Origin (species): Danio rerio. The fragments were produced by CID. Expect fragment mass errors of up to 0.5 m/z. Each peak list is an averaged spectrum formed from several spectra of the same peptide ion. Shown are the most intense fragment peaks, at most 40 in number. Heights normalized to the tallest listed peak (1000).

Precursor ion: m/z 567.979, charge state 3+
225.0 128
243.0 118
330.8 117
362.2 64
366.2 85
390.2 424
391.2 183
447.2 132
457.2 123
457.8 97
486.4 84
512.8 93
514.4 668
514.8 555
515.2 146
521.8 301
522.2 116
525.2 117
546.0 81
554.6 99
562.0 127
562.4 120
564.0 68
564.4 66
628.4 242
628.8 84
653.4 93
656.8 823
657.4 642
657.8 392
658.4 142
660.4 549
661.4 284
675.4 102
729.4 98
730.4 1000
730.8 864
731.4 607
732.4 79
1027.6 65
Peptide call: (+42.01)-SIFGEVPQAAPVAVFK
Confidence: fairly high
Elemental formula: C81H124N18O22
Calculated mass: 1700.9138 Da
Residues the ladder does not order: S1-I2, P7-A9, P11-K16
Ion assignments:
| m/z | ion |
|---|---|
| 730.4 | y14 2+ |
| 656.8 | y13 2+ |
| 514.4 | y10 2+ |
| 731.4 | y7 |
| 660.4 | y6 |
| 390.2 | b3 |
| 521.8 | b10 2+ |
| 661.4 | y6 13C |
| 628.4 | y12 2+ |
| 447.2 | b4 |
| 243.0 | b2 |
| 330.8 | y6 2+ |
| 675.4 | b6 |
| 512.8 | b10-H2O 2+ |
| 366.2 | y7 2+ |
| 486.4 | b9 2+ |
| 732.4 | y7 13C |
| 564.0 | y11 2+ |
| 1027.6 | y10 |
| 362.2 | a3 |